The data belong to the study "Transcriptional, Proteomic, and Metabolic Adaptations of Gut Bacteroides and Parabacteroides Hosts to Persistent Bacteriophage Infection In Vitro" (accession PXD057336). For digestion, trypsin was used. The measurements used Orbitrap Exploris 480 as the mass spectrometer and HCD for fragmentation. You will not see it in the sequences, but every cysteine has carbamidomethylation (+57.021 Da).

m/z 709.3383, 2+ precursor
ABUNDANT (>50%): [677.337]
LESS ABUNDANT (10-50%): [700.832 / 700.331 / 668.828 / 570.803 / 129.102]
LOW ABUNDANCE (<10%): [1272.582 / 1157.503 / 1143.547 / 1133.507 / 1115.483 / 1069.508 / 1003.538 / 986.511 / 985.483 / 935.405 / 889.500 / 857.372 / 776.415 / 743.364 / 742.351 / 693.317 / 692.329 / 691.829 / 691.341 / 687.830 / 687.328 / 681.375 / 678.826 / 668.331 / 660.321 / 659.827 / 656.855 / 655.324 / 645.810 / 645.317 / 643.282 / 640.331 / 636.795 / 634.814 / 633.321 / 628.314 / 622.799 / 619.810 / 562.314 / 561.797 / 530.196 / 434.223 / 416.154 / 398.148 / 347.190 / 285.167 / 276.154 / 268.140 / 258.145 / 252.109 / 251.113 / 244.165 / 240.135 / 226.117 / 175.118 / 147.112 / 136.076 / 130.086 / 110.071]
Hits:
#1 QRPTPEQM(ox)MQR [0.80]
#2 QRPTPEQMM(ox)QR [0.15]
The site of the modification is ambiguous.
Measured neutral mass: 1416.662 Da
Marked peaks, assuming the first: 175.118 -> y1; 434.223 -> y3; 935.405 -> y7; 1133.507 -> y9; 645.317 -> y10^2; 285.167 -> b2; 1115.483 -> b9; 1069.508 -> y9-64; 1272.582 -> y10-17; 636.795 -> y10-17^2; 268.140 -> b2-17; 562.314 -> b5-18; 691.341 -> b6-18; 692.329 -> b6-17; 677.337 -> parent-64^2; 700.331 -> parent-18^2; 700.832 -> parent-17^2